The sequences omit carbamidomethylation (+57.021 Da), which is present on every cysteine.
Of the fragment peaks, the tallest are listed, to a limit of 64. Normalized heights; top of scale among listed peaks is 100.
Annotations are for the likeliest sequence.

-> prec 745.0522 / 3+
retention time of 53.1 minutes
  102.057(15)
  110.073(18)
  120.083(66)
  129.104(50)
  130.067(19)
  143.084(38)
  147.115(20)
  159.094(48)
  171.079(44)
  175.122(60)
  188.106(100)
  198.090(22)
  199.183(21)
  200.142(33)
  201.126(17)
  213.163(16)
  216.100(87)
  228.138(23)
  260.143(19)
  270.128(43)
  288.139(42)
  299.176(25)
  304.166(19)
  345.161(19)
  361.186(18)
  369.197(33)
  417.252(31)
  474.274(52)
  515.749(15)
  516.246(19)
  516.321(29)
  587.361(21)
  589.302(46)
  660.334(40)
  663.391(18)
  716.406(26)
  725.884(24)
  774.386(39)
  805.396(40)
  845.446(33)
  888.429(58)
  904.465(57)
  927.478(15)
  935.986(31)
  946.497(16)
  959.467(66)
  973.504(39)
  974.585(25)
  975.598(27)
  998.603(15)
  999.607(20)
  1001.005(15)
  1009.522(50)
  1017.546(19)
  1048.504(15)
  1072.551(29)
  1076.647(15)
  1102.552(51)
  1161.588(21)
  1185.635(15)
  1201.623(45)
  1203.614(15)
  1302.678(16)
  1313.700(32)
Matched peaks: y1 175.122; y3 361.186; y4 474.274; y5 589.302; y6 660.334; y7 774.386; y8 888.429; y9 959.467; y10 1072.551; y11 1185.635; y13 1313.700; y14++ 725.884; y18++ 935.986; y19++ 1009.522; b2 216.100; b10 1048.504; b11 1161.588; y18-NH3++ 927.478; y19-NH3++ 1001.005; b2-H2O 198.090; b3-H2O 345.161; b10-H2O++ 515.749; a2 188.106; int. LAN 299.176; imm H 110.073; imm F 120.083; b10-H2O++ 13C 516.246
What it could be:
1. NTFGSYLHGALLANNADLADR - firm, 99%
Modified residues: none
Formula: C97H149N29O32
Calculated monoisotopic mass: 2232.0923 Da
Precursor error: +19.0 ppm
From protein: Lipid II isoglutaminyl synthase (glutamine-hydrolyzing) subunit GatD (gatD, A0A2X0RZ09)
Residues: 186-206
Order not fixed by the main ion series: N1-T2, G4-L7, G9-A10, A19-D20

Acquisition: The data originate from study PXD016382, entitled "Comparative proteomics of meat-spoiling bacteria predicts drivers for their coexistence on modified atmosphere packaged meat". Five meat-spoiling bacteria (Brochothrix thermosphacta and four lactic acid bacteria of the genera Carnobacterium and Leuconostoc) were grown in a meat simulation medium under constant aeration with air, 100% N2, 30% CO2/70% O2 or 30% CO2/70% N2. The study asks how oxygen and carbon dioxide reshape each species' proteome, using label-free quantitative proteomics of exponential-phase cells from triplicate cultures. Proteins were digested with trypsin. The mass spectrometer used was Q Exactive HF-X, with HCD as the fragmentation method.